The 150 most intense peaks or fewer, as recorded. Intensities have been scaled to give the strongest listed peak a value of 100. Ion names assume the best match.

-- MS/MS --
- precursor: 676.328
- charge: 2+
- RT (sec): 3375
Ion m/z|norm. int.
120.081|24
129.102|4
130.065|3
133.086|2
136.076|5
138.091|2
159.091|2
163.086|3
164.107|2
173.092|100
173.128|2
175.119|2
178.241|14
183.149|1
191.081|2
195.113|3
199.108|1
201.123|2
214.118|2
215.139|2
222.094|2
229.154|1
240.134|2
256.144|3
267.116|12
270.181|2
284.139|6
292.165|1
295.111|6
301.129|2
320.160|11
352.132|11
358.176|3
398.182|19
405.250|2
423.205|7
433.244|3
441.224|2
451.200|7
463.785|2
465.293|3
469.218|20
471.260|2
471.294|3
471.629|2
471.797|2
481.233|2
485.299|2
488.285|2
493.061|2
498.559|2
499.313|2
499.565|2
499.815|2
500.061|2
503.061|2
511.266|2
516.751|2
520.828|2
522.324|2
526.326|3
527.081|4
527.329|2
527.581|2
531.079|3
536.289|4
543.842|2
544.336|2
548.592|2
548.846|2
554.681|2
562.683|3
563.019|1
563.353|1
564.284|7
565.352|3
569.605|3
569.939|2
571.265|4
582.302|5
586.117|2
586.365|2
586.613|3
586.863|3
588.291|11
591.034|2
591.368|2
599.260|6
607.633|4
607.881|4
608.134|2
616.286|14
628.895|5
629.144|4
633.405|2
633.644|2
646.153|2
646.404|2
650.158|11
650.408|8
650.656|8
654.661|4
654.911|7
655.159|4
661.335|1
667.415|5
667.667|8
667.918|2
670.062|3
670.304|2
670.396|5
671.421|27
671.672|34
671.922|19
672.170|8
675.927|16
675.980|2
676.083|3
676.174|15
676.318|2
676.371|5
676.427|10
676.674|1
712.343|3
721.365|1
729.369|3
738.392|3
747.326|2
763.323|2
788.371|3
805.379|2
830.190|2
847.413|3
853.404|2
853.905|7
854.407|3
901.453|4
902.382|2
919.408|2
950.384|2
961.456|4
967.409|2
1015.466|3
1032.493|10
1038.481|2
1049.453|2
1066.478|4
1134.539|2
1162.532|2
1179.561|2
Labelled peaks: y2 = 173.092, y3 = 320.160, y7 = 788.371, y8 = 901.453, b2 = 295.111, b3 = 352.132, b4 = 451.200, b5 = 564.284, b6 = 661.335, b7 = 847.413, b8 = 961.456, b9 = 1032.493, b10 = 1179.561, b9-NH3 = 1015.466, b10-NH3 = 1162.532, a2 = 267.116, a4 = 423.205, a5 = 536.289, int(GVL) = 270.181, int(PWN) = 398.182, int(YGVL) = 433.244, int(PWNA) = 469.218, int(LPWN) = 511.266, int(PWNAF) = 616.286, imm F = 120.081, imm Y = 136.076, imm W = 159.091
Match: MYGVLPWNAFPG
Est. probability: 99%
PTMs: none
Formula: C66H90N14O15S
Theoretical neutral mass: 1350.6431 Da
Matched intensity: 38%
Bond coverage: 9 of 11
Protein match: Myelin proteolipid protein (PLP1, P60201)
Termini: one end was not made by the enzyme

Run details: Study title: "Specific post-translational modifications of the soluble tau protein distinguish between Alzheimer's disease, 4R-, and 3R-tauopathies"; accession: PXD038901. Material from Homo sapiens was analysed. Experimental condition: material: post mortem brain cortex. Enzymatic digestion was performed using trypsin. Mass spectrometer Orbitrap Fusion Lumos, fragmentation HCD.